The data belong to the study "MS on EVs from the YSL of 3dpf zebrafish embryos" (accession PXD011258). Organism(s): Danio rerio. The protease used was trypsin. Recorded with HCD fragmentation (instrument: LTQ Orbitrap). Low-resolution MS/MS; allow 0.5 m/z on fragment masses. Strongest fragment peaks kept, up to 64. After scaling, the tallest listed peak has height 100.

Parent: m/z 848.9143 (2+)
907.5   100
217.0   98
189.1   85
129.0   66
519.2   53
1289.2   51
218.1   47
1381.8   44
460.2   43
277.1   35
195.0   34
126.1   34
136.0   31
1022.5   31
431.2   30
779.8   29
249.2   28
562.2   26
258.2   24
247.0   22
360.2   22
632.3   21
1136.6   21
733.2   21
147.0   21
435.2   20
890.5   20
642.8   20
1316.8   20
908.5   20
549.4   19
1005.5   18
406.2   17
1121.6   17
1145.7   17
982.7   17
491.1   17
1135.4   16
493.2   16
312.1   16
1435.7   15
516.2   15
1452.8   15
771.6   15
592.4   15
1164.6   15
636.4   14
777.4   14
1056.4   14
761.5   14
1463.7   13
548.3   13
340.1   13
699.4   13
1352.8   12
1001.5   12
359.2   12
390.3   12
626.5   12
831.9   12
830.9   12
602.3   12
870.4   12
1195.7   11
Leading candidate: SEVDMLDIRQEYAK, almost certain
Molecular formula: C72H117N19O26S
Theoretical neutral mass: 1695.8138 Da
Precursor error: +0.2 ppm
Intensity explained: 39%
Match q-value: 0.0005
Protein: Annexin (anxa11a, B8A4V2)
Species: Danio rerio
Measured neutral mass: 1695.814 Da
Order taken from the database: S1-E2, I8-A13
Marked peaks: 129.0 (y1-18), 136.0 (Imm-Y), 147.0 (y1), 189.1 (a2), 217.0 (b2), 431.2 (b4), 493.2 (y4-17), 562.2 (b5), 777.4 (y6-17), 907.5 (y7), 908.5 (y7 iso1), 1005.5 (y8-17), 1022.5 (y8), 1135.4 (y9), 1381.8 (y11), 1463.7 (y12-17)